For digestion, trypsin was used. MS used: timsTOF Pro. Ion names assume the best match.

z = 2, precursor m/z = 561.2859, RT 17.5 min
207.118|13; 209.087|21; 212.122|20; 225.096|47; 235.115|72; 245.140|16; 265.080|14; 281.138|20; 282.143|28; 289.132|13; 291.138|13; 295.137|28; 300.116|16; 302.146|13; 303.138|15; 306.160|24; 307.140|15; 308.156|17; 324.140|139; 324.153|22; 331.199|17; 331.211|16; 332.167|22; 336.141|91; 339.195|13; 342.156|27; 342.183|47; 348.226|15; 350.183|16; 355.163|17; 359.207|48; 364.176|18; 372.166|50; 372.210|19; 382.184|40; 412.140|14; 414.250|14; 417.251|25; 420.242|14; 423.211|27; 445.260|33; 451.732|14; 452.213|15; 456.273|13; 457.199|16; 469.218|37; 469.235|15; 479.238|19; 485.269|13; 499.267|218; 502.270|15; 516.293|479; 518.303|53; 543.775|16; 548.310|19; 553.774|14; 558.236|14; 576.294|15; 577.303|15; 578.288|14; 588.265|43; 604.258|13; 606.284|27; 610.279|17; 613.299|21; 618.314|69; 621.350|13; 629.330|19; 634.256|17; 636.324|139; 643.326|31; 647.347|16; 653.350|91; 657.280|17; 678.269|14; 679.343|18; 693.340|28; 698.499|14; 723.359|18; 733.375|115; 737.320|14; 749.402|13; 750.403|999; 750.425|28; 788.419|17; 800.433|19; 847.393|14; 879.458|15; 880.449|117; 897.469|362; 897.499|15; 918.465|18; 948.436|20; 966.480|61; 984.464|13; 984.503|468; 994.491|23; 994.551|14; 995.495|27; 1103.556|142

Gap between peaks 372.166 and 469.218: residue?
That is a gap of 97.052, so it matches proline (P) (residue mass 97.053).

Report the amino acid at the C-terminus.
It is arginine (R).

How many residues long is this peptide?
A total of 9 residues.

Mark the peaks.
b2 225.096, b4++ 235.115, y2-NH3 289.132, y2 306.160, int. PHP 332.167, int. PIM 342.183, b3 372.166, int. FPH 382.184, b4 469.218, int. FPHP 479.238, y4-NH3 499.267, y4 516.293, int. PHPIM 576.294, b5-H2O 588.265, b5 606.284, y5-NH3 636.324, y5 653.350, y6-NH3 733.375, y6 750.403, y7-NH3 880.449, y7 897.469, y8-H2O 966.480, y8 984.503

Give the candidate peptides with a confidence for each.
HSFPHPIMR
Est. probability: 0.99
Could also be: nothing close

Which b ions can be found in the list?
b2, b3, b4 and b5.